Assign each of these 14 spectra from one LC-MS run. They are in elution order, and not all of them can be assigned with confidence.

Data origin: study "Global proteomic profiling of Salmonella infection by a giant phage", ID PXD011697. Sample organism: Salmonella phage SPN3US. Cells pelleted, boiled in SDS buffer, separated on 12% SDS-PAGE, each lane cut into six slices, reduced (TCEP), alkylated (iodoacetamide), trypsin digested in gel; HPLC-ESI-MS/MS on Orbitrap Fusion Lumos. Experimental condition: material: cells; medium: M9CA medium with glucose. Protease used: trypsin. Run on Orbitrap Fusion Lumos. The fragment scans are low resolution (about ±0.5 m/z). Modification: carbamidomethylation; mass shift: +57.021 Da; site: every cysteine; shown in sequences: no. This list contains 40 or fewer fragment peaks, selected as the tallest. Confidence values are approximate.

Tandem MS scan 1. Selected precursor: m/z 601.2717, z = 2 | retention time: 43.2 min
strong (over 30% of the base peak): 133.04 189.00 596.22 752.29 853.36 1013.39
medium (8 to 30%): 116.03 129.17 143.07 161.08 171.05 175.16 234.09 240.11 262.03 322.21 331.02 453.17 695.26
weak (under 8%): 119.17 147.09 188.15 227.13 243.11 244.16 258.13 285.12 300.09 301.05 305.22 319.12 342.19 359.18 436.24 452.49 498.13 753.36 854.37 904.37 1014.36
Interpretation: STCTGVE[Methyl]MFR, 0.90
Calculated mass: 1200.5267 Da | Matched intensity: 67% | Backbone bonds with an ion: 8 of 9
Assigned peaks: 161.08: a_2, 171.05: b_2-18, 175.16: y_1, 189.00: b_2, 305.22: y_2-17, 322.21: y_2, 331.02: b_3-18, 436.24: y_3-17, 453.17: y_3, 498.13: y_8-18(2+), 596.22: y_4, 695.26: y_5, 752.29: y_6, 753.36: y_6 13C, 853.36: y_7, 854.37: y_7 13C, 1013.39: y_8, 1014.36: y_8 13C

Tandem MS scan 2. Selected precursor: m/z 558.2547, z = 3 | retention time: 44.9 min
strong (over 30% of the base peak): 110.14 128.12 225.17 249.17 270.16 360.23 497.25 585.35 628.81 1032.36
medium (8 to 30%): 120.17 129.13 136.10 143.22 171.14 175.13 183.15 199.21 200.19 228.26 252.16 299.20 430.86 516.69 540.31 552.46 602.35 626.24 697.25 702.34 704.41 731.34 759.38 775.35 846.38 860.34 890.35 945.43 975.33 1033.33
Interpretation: [Acetyl]-LNFSHGDYAEHGQR, 0.90
Calculated mass: 1671.7390 Da | Matched intensity: 72% | Backbone bonds with an ion: 12 of 13
Assigned peaks: 110.14: imm. H, 120.17: imm. F, 128.12: a_1, 136.10: imm. Y, 175.13: y_1, 249.17: y_4(2+), 252.16: b_2-18, 270.16: b_2, 360.23: y_3, 430.86: y_7(2+), 497.25: y_4, 516.69: y_9(2+), 552.46: prec-18(3+), 585.35: y_10(2+), 626.24: y_5, 628.81: y_11(2+), 697.25: y_6, 702.34: y_12(2+), 759.38: y_13(2+), 860.34: y_7, 975.33: y_8, 1032.36: y_9, 1033.33: y_9 13C

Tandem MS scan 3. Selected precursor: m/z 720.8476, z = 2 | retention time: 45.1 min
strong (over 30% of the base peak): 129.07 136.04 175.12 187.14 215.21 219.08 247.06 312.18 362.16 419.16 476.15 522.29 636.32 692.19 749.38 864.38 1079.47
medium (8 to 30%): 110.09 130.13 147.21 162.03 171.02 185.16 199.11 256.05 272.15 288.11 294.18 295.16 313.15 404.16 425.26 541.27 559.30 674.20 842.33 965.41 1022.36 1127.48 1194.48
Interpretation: [Delta:H(2)C(2)]-YGDGGTDINPLHR, 0.90
Calculated mass: 1439.6793 Da | Matched intensity: 67% | Backbone bonds with an ion: 11 of 12
Assigned peaks: 110.09: imm. H, 136.04: imm. Y, 162.03: a_1, 175.12: y_1, 219.08: a_2, 247.06: b_2, 294.18: y_2-18, 295.16: y_2-17, 312.18: y_2, 362.16: b_3, 419.16: b_4, 425.26: y_3, 476.15: b_5, 522.29: y_4, 559.30: b_6-18, 636.32: y_5, 674.20: b_7-18, 692.19: b_7, 749.38: y_6, 864.38: y_7, 965.41: y_8, 1022.36: y_9, 1079.47: y_10, 1194.48: y_11

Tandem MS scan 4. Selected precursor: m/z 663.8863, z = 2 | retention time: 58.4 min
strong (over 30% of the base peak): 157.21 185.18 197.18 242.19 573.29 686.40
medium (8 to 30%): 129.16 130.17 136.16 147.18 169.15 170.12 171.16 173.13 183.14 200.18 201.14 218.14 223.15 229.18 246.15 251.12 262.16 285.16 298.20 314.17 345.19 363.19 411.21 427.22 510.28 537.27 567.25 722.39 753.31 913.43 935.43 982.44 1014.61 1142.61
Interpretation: IAGATNLLPSEIK, 0.99
Calculated mass: 1325.7555 Da | Matched intensity: 41% | Backbone bonds with an ion: 7 of 12
Assigned peaks: 129.16: y_1-18, 147.18: y_1, 157.21: a_2, 185.18: b_2, 242.19: b_3, 285.16: a_4, 510.28: b_6-18, 573.29: y_5, 686.40: y_6, 913.43: y_8, 1014.61: y_9, 1142.61: y_11

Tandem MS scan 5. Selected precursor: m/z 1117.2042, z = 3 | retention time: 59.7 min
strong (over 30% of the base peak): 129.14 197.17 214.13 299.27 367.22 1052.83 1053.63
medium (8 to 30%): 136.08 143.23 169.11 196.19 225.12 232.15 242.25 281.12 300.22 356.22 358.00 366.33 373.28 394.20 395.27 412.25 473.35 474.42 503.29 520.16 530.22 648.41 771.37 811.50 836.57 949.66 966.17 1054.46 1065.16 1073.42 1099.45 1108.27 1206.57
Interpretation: QIGIYSPNGQQYTPQDREQVAYYKEDEK via the M+2 peak, 0.85
Calculated mass: 3346.5742 Da | Matched intensity: 45% | Backbone bonds with an ion: 8 of 27
Assigned peaks: 129.14: y_1-18, 136.08: imm. Y, 196.19: y_3(2+), 214.13: a_2, 225.12: b_2-17, 242.25: b_2, 281.12: b_3-18, 299.27: b_3, 373.28: y_3-18, 394.20: b_4-18, 395.27: b_4-17, 412.25: b_4, 503.29: y_4-17, 520.16: y_4, 648.41: y_5, 811.50: y_6, 949.66: y_15(2+)

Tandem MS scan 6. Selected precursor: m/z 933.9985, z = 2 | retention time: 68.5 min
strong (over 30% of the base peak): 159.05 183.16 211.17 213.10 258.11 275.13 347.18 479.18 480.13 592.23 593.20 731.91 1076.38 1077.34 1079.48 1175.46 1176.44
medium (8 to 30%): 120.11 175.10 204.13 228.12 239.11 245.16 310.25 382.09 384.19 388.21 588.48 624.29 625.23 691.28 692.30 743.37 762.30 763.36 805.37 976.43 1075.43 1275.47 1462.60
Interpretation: SAVFPSAQGGPLMHVIAGK, 0.99
Calculated mass: 1865.9822 Da | Matched intensity: 30% | Backbone bonds with an ion: 9 of 18
Assigned peaks: 120.11: imm. F, 159.05: b_2, 204.13: y_2, 258.11: b_3, 275.13: y_3, 388.21: y_4, 624.29: y_6, 691.28: b_14(2+), 731.91: y_15(2+), 805.37: y_16(2+), 1079.48: y_11, 1462.60: b_15-17 or y_15

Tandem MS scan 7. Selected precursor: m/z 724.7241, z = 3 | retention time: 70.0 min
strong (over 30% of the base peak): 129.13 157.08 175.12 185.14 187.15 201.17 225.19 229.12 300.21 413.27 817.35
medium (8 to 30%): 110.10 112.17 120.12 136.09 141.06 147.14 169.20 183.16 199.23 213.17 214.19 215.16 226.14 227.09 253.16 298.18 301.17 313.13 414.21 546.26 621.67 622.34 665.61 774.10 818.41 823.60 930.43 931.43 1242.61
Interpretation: DIALLVGCSPSQISAIKNER via the M+1 peak, 0.99
Calculated mass: 2170.1416 Da | Matched intensity: 47% | Backbone bonds with an ion: 11 of 19 | Protein: Putative transcriptional regulator (SPN3US_0101, G5DEJ4)
Assigned peaks: 157.08: y_1-18, 175.12: y_1, 201.17: a_2, 229.12: b_2, 300.21: b_3, 413.27: b_4, 546.26: y_4, 622.34: y_11(2+), 665.61: y_12(2+), 774.10: y_14(2+), 817.35: y_7, 818.41: y_7 13C, 823.60: y_15(2+), 930.43: y_8, 1242.61: y_11

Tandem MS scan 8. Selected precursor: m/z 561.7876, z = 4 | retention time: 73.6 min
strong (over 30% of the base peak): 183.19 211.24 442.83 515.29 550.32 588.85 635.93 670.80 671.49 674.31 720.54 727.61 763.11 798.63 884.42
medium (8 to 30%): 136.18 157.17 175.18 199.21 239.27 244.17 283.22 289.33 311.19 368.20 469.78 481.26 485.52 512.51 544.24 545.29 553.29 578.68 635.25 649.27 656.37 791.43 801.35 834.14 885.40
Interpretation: M[Oxidation]YGLPAAAIAIW[Dioxidation]HSAKPENR, 0.85
Calculated mass: 2243.1157 Da | Matched intensity: 51% | Backbone bonds with an ion: 14 of 19
Assigned peaks: 136.18: imm. Y, 157.17: y_1-18, 175.18: y_1, 283.22: a_2, 289.33: y_2, 311.19: b_2, 368.20: b_3, 469.78: y_8(2+), 481.26: b_4, 485.52: y_12(3+), 515.29: y_4, 545.29: b_11(2+), 588.85: y_16(3+), 635.25: y_10(2+), 649.27: b_6, 670.80: y_11(2+), 720.54: b_7, 727.61: y_12(2+), 763.11: y_13(2+), 791.43: b_8, 798.63: y_14(2+), 801.35: y_7 or b_15(2+), 834.14: y_15(2+)

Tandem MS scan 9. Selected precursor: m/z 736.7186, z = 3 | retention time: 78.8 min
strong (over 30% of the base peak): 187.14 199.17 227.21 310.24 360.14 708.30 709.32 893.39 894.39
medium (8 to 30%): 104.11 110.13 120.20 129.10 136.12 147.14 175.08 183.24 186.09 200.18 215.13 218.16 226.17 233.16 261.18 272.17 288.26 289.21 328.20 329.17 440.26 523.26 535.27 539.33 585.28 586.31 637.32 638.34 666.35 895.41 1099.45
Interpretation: IITIGSVVGTMGNAGQAN[Deamidated]YAAAK, 0.40; else IITIGSVVGTMGNAGQ[Deamidated]ANYAAAK, 0.35; else IITIGSVVGTMGN[Deamidated]AGQANYAAAK, 0.15
Assigned peaks for the first candidate: 104.11: imm. M, 129.10: y_1-18, 136.12: imm. Y, 147.14: y_1, 199.17: a_2, 218.16: y_2, 227.21: b_2, 272.17: y_3-17, 289.21: y_3, 310.24: b_3-18, 328.20: b_3, 360.14: y_4, 523.26: y_5, 585.28: b_6, 638.34: y_6, 666.35: b_7-18, 709.32: y_7, 894.39: y_9, 895.41: y_9 13C

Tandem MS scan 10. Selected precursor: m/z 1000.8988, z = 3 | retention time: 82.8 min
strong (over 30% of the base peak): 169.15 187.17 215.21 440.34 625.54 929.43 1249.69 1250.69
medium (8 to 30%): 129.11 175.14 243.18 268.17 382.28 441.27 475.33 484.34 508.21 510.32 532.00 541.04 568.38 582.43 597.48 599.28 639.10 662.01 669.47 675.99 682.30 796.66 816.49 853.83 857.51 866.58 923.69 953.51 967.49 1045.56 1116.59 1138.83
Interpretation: TLPAVNKGDALTLLELTPAQHFTKPPAR via the M+1 peak, 0.99
Calculated mass: 2998.6604 Da | Matched intensity: 66% | Backbone bonds with an ion: 13 of 27
Assigned peaks: 175.14: y_1, 187.17: a_2, 215.21: b_2, 440.34: y_4, 441.27: y_4 13C, 484.34: b_10(2+), 532.00: y_14(3+) or b_11-18(2+), 541.04: b_11(2+), 568.38: y_5, 625.54: y_11(2+), 669.47: y_6, 675.99: y_12(2+), 816.49: y_7, 853.83: y_15(2+), 929.43: y_26(3+), 953.51: y_8, 967.49: b_10, 1138.83: y_21(2+), 1249.69: y_11, 1250.69: y_11 13C

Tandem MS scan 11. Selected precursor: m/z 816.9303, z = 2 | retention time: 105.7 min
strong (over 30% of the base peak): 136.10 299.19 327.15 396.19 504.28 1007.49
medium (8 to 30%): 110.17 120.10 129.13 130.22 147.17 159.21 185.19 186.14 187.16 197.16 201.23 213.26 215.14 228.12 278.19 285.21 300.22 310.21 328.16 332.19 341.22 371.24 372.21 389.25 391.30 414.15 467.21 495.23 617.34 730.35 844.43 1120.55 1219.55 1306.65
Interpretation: YYSVIYNLIDE[Methyl]VK, 0.90
Calculated mass: 1631.8447 Da | Matched intensity: 54% | Backbone bonds with an ion: 10 of 12
Assigned peaks: 129.13: y_1-18, 147.17: y_1, 228.12: y_2-18, 299.19: a_2, 327.15: b_2, 371.24: y_3-18, 389.25: y_3, 396.19: b_3-18, 414.15: b_3, 495.23: b_4-18, 504.28: y_4, 617.34: y_5, 730.35: y_6, 844.43: y_7, 1007.49: y_8, 1120.55: y_9, 1219.55: y_10, 1306.65: y_11

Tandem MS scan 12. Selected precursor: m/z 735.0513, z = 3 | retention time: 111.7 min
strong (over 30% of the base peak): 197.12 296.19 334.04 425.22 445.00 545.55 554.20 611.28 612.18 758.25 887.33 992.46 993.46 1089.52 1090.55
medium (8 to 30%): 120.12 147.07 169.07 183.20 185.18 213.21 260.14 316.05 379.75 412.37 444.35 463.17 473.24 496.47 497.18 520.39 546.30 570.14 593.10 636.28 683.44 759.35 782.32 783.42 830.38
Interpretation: [Delta:H(2)C(2)]-LGVEEGM[Oxidation]ELNPPIFDLFLK, 0.90
Calculated mass: 2202.1282 Da | Matched intensity: 72% | Backbone bonds with an ion: 13 of 18
Assigned peaks: 120.12: imm. F, 147.07: y_1, 169.07: a_2, 197.12: b_2, 213.21: b_4(2+), 260.14: y_2, 296.19: b_3, 379.75: b_7(2+), 425.22: b_4, 444.35: b_8(2+), 520.39: y_4, 545.55: y_9(2+), 554.20: b_5, 611.28: b_6, 612.18: b_6 13C, 758.25: b_7, 759.35: b_7 13C, 782.32: y_6, 887.33: b_8, 992.46: y_8, 993.46: y_8 13C, 1089.52: y_9, 1090.55: y_9 13C

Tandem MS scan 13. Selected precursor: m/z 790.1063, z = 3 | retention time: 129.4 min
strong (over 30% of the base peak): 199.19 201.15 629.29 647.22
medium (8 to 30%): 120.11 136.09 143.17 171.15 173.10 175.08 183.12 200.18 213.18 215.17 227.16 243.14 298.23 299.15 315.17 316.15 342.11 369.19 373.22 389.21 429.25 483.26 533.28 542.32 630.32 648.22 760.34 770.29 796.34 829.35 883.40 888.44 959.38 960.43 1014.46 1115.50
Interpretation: AGVSNLLDILSAVTGQSIPE[Methyl]LEK, 0.35
Assigned peaks: 315.17: b_4, 389.21: y_3, 429.25: b_5, 533.28: b_11-18(2+), 542.32: b_6 or b_11(2+), 629.29: y_5, 630.32: y_5 13C, 770.29: b_8 or b_16(2+), 829.35: y_7, 883.40: b_9, 1014.46: y_9, 1115.50: y_10

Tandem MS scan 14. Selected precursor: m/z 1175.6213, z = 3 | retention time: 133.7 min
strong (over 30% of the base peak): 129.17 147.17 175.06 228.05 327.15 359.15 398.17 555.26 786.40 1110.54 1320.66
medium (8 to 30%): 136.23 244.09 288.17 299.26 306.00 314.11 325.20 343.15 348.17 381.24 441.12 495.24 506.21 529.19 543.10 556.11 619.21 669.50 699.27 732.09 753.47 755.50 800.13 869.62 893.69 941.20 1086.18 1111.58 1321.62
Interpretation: LNVAPGLLN[Deamidated]DAFISAM[Oxidation]AEICSPLPGAVSLLNAIR, 0.85
Calculated mass: 3523.8419 Da | Matched intensity: 44% | Backbone bonds with an ion: 11 of 33
Assigned peaks: 175.06: y_1, 228.05: b_2, 288.17: y_2, 327.15: b_3, 359.15: y_3, 398.17: b_4, 495.24: b_5, 699.27: y_6, 786.40: y_7, 941.20: y_18(2+), 1110.54: y_11, 1111.58: y_11 13C, 1320.66: y_13 or b_26(2+)